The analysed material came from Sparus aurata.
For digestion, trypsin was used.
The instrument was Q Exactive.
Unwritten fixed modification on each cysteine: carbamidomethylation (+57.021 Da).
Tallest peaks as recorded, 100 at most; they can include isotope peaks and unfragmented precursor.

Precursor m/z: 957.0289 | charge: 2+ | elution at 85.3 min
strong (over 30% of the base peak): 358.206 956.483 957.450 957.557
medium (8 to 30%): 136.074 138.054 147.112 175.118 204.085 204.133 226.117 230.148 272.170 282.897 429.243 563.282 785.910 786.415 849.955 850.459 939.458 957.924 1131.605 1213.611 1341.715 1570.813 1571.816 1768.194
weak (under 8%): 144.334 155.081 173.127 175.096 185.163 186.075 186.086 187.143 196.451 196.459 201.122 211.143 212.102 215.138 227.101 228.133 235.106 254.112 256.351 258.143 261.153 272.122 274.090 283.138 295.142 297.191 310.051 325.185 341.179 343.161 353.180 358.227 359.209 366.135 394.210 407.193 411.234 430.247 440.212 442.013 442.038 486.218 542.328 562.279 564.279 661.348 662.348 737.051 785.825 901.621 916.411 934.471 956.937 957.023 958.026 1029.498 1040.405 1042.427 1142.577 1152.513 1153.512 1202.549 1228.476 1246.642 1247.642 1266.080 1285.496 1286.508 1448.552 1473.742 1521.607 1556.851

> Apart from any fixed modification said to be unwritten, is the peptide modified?
No, there is none to report.

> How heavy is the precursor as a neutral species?
1912.043 Da, i.e. (m/z − 1.00728) × 2.

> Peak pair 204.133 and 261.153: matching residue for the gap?
They sit 57.020 apart, and that matches glycine (G) (residue mass 57.021).

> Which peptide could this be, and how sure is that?
ITKPGAVDFSNQLLAPGGK, probability 99%

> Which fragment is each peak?
y4+ 358.206, y5+ 429.243, y16+ 1570.813, y16+ isotope 1571.816, y1+ 147.112, y16++ 785.910, internal PGA 226.117, y16++ isotope 786.415, y17++ 849.955, y17++ isotope 850.459, y2+ 204.133, y11+ 1131.605, precursor++ 957.023, y4+ isotope 359.209, a2+ 187.143, internal PGAVD 440.212, y12+ 1246.642, internal PGG 212.102, y6+ 542.328, y3+ 261.153, b2+ 215.138, internal PGAV 325.185, internal GAV 228.133, internal APGG 283.138, y15+ 1473.742, y12+ isotope 1247.642, y4-NH3+ 341.179, y5+ isotope 430.247, internal GAVD 343.161

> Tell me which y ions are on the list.
y1, y2, y3, y4, y5, y6, y11, y12, y15, y16 and y17.

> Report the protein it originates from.
Eukaryotic translation initiation factor 4 gamma, 1a (EIF4G1, A0A671UT41), residues 1219 to 1237.

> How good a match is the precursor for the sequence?
Error +0.7 ppm vs. calculated m/z 957.0282.